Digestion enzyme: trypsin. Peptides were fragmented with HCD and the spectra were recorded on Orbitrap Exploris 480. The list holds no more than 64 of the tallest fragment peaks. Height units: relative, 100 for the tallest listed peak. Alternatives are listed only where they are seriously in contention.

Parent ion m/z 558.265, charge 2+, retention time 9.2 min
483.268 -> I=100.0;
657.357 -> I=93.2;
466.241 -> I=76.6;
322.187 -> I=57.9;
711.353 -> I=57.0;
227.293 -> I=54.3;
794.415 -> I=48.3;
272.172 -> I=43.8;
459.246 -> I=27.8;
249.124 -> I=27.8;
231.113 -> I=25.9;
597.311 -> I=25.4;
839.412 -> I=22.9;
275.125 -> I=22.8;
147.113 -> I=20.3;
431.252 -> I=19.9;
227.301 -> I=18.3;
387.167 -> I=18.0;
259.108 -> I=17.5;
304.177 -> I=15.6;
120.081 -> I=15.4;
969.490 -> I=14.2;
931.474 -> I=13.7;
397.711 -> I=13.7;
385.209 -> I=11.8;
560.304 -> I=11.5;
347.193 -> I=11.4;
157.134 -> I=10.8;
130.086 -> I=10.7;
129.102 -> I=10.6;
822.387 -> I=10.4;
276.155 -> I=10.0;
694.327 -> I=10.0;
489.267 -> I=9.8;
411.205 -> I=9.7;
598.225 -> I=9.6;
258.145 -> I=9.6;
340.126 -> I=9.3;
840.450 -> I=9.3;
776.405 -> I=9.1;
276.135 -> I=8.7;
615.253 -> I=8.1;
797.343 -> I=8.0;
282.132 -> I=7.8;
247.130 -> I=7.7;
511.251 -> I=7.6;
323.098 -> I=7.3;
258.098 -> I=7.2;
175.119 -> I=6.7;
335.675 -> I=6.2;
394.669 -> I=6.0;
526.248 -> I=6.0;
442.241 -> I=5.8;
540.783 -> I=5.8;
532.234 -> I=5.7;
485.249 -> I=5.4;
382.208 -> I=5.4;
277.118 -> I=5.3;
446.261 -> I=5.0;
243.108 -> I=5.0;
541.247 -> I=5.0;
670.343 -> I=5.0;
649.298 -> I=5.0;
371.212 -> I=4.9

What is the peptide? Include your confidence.
EFQNNPNPR [secure]

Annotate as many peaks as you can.
- y1, 175.119
- y2, 272.172
- y4, 483.268
- y5, 597.311
- y6, 711.353
- y7, 839.412
- b2, 277.118
- y4-NH3, 466.241
- y6-NH3, 694.327
- y7-NH3, 822.387
- b2-H2O, 259.108
- b3-H2O, 387.167
- b5-H2O, 615.253
- a2, 249.124
- immonium F, 120.081

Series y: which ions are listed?
y1, y2, y4, y5, y6 and y7.